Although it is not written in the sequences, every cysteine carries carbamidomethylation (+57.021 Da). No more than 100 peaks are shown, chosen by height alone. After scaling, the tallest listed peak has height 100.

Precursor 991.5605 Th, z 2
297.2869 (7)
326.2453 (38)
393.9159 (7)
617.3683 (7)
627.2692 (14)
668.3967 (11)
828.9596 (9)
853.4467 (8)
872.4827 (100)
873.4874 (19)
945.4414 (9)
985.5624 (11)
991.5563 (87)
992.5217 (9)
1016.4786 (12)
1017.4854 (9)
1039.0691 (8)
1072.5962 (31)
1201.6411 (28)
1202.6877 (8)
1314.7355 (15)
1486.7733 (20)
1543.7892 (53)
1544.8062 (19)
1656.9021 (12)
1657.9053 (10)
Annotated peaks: {"872.4827": "y8", "985.5624": "y9 +I", "1072.5962": "y10 +S", "1201.6411": "y11 +E", "1314.7355": "y12 +L", "1486.7733": "y14 +GD", "1543.7892": "y15 +G", "1656.9021": "y16 +L", "828.9596": "y16²⁺", "326.2453": "b3 +LLV", "668.3967": "b7", "991.5563": "precursor²⁺", "873.4874": "y8 13C", "1657.9053": "y16 13C"}
Candidate: LLVLGGDLESIPAELISSR, probability 0.90
Mods: none; Monoisotopic mass: 1981.1096 Da; Matched intensity: 79%; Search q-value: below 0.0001; Source protein: Sigma-54 dependent transcriptional regulator, Fis family (MXAN_3381, Q1D6Z5); Residues: 431-449

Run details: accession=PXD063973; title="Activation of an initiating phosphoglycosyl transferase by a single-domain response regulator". Taxon: Myxococcus xanthus DK 1622. Proteins were proteolysed with trypsin. The measurements used Orbitrap Exploris 480 as the mass spectrometer and HCD for fragmentation.